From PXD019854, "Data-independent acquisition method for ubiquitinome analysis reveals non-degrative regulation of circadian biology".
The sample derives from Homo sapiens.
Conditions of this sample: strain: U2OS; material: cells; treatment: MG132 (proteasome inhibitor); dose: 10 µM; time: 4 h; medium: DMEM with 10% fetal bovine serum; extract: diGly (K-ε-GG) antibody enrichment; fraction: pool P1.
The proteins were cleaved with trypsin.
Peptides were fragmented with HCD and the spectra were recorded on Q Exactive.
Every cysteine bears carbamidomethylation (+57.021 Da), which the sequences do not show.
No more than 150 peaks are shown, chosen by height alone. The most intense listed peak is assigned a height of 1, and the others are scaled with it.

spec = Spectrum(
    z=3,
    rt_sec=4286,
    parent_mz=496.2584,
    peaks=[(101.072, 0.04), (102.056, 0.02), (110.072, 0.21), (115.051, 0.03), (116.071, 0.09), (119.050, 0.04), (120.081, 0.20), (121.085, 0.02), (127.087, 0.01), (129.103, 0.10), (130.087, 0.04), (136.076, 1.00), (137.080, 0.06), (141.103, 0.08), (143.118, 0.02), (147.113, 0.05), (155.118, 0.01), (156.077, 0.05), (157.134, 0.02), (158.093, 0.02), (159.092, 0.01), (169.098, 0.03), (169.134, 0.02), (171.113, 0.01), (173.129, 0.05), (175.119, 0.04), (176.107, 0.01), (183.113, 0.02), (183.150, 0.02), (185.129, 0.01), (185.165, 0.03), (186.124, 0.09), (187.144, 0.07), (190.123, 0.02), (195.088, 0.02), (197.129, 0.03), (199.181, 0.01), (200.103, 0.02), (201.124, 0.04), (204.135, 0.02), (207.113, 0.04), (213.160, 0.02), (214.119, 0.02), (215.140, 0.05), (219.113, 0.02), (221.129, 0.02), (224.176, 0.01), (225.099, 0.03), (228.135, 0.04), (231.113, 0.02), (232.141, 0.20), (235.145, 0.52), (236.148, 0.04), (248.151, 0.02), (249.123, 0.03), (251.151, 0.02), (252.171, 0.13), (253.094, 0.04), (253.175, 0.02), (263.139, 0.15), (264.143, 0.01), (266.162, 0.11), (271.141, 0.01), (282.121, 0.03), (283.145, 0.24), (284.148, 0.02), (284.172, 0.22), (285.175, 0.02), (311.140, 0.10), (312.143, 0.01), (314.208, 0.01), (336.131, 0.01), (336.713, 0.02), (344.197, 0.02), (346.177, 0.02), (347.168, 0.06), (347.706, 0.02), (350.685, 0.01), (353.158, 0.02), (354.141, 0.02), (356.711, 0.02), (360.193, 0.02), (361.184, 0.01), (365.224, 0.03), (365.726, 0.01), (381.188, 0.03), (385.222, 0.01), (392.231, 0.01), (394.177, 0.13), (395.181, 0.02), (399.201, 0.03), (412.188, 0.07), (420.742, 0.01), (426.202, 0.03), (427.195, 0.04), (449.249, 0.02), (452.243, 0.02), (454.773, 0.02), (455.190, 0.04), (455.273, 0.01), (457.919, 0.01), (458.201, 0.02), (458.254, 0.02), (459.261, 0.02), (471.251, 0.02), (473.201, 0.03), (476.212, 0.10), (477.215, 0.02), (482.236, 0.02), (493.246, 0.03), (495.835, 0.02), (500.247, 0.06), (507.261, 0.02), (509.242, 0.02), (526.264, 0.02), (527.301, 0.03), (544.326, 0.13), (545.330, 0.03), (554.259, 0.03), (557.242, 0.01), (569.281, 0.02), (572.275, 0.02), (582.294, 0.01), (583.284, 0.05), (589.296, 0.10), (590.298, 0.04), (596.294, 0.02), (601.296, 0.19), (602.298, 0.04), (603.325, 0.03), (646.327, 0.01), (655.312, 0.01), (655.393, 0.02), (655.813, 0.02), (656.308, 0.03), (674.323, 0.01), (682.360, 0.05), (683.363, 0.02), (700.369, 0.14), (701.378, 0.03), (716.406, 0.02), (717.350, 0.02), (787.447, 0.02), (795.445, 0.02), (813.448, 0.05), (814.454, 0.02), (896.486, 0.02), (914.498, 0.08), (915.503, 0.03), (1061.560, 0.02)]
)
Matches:
* YVYFTIVTTDHK, 99%
Bonds covered: 10 of 11 | Protein's organism: Homo sapiens | Observed mass: 1485.753 Da
What each peak is:
- 147.11: y1
- 284.17: y2
- 399.20: y3
- 200.10: y3++
- 500.25: y4
- 601.30: y5
- 700.37: y6
- 350.69: y6++
- 813.45: y7
- 914.50: y8
- 1061.56: y9
- 263.14: b2
- 426.20: b3
- 674.32: b5
- 129.10: y1-H2O
- 130.09: y1-NH3
- 266.16: y2-H2O
- 381.19: y3-H2O
- 482.24: y4-H2O
- 583.28: y5-H2O
- 682.36: y6-H2O
- 795.45: y7-H2O
- 896.49: y8-H2O
- 656.31: b5-H2O
- 235.15: a2
- 646.33: a5
- 173.13: int. VT-CO
- 183.11: int. VT-H2O
- 185.17: int. IV-CO
- 187.14: int. TI-CO
- 197.13: int. TI-H2O
- 201.12: int. VT
- 213.16: int. IV
- 215.14: int. TI
- 221.13: int. FT-CO
- 225.10: int. DH-CO
- 231.11: int. FT-H2O
- 249.12: int. FT
- 253.09: int. DH
- 283.15: int. YF-CO
- 311.14: int. YF
- 314.21: int. TIV
- 336.13: int. TDH-H2O
- 354.14: int. TDH
- 394.18: int. YFT-H2O
- 412.19: int. YFT
- 455.19: int. TTDH
- 110.07: H immonium
- 120.08: F immonium
- 136.08: Y immonium
- 121.09: F immonium iso1
- 137.08: Y immonium iso1
- 236.15: a2 iso1
- 264.14: b2 iso1
- 284.15: int. YF-CO iso1
- 285.18: y2 iso1
- 312.14: int. YF iso1
- 395.18: int. YFT-H2O iso1
- 602.30: y5 iso1
- 683.36: y6-H2O iso1
- 701.38: y6 iso1
- 814.45: y7 iso1
- 915.50: y8 iso1